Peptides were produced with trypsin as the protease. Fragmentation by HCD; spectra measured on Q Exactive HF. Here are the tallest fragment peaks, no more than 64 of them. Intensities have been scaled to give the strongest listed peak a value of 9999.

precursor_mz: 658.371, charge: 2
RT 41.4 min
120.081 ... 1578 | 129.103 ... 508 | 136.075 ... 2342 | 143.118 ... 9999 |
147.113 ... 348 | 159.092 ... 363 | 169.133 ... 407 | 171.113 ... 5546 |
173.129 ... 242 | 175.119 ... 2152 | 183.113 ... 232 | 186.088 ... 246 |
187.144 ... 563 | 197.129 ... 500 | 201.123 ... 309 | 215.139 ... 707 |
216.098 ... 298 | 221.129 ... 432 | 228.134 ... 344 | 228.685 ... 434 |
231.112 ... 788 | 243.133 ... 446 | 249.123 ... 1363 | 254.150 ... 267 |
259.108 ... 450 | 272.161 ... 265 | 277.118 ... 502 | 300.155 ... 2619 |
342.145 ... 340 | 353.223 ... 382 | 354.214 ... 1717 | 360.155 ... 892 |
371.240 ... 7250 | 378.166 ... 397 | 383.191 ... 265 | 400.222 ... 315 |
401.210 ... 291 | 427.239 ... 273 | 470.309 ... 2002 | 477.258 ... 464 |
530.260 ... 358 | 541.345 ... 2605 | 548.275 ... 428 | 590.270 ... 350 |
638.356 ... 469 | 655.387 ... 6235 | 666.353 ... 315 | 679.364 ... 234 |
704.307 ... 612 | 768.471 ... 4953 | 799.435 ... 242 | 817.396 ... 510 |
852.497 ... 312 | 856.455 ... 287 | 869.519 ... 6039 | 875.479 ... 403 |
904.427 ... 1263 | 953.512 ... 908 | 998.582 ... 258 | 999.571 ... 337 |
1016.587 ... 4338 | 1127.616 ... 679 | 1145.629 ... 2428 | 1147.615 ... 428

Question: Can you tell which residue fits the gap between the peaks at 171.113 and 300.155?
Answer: The gap is 129.042, which matches glutamate (E), residue mass 129.043.

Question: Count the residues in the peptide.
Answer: 12 residues long.

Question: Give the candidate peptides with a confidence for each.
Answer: GIEFTLNAVPVR
Reliability: very strong, 99%

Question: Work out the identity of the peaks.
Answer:
| m/z | ion |
|---|---|
| 120.081 | immonium F |
| 143.118 | a2 |
| 169.133 | int(VP-CO) |
| 171.113 | b2 |
| 175.119 | y1 |
| 186.088 | int(NA) |
| 187.144 | int(TL-CO) |
| 197.129 | int(VP) |
| 215.139 | int(TL) |
| 221.129 | int(FT-CO) |
| 228.134 | int(LN) |
| 231.112 | int(FT-H2O) |
| 243.133 | int(IE) |
| 249.123 | int(FT) |
| 259.108 | int(EF-H2O) |
| 272.161 | a3 |
| 277.118 | int(EF) |
| 300.155 | b3 |
| 354.214 | y3-NH3 |
| 360.155 | int(EFT-H2O) |
| 371.240 | y3 |
| 378.166 | int(EFT) |
| 470.309 | y4 |
| 530.260 | b5-H2O |
| 541.345 | y5 |
| 548.275 | b5 |
| 638.356 | y6-NH3 |
| 655.387 | y6 |
| 768.471 | y7 |
| 852.497 | y8-NH3 |
| 869.519 | y8 |
| 998.582 | y9-H2O |
| 1016.587 | y9 |
| 1127.616 | y10-H2O |
| 1145.629 | y10 |